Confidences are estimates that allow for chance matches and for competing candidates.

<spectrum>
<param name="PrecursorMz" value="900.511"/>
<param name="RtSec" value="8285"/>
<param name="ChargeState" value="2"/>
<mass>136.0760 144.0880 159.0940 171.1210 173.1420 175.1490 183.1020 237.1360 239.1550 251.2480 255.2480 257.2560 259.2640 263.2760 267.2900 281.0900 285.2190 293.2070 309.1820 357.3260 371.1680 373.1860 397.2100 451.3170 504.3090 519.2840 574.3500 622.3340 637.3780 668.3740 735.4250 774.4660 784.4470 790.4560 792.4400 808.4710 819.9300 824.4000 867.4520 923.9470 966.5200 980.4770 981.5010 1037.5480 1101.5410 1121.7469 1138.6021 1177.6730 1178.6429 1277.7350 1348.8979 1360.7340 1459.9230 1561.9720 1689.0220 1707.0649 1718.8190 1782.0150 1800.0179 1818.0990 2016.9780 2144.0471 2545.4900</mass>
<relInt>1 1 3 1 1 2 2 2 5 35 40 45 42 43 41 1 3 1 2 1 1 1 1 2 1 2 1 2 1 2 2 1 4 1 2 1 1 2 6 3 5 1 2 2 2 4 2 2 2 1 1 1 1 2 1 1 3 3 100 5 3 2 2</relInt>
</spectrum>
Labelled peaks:
451.3170  y1 +K(tmtpro)
808.4710  y4 +EID
622.3340  b2 +(tmtpro)-WM
735.4250  b3 +I
792.4400  b4 +G
790.4560  y4-H2O
1800.0179  precursor
159.0940  Imm-W
ID: (tmtpro)-WMIGVTEIDK(tmtpro) [high, 90%]
Molecular formula: C70[13C]14H136N14[15N]4O22S | Calculated monoisotopic mass: 1799.0148 Da | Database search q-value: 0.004 | Protein's organism: Cricetulus griseus | Neutral mass: 1799.007 Da

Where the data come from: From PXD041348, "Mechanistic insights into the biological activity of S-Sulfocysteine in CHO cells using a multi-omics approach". Biological source: Cricetulus griseus. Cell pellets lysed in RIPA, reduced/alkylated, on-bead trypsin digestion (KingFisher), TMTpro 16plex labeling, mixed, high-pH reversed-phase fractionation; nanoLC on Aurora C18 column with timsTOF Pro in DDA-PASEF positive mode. Recorded for this sample: run type: fraction series; strain: CHO-K1 GS; material: cells; extract: tryptic peptides, high pH reversed-phase fraction; fraction: fraction 4. Digested with trypsin. Instrument used: timsTOF Pro.